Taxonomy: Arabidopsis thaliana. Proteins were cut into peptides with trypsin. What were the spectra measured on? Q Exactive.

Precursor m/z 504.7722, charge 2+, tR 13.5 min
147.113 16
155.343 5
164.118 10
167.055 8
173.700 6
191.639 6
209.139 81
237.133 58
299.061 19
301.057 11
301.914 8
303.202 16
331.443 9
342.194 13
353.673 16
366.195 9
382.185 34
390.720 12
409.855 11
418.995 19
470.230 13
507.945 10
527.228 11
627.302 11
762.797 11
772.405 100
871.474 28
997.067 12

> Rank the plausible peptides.
HVFANHGVK, probability 98%

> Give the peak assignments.
147.113 y1+ | 209.139 a2+ | 237.133 b2+ | 303.202 y3+ | 353.673 b6++ | 366.195 b3-H2O+ | 382.185 b7++ | 772.405 y7+ | 871.474 y8+

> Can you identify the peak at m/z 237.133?
m/z 237.133 is identified as b2+, representing the first 2 residues (HV), charge 1+.

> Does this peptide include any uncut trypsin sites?
Zero missed sites.

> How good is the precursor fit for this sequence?
Expected m/z 504.7723; deviation -0.2 ppm.

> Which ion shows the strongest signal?
That peak, m/z 772.405, is y7+: the last 7 residues (FANHGVK), charge 1+.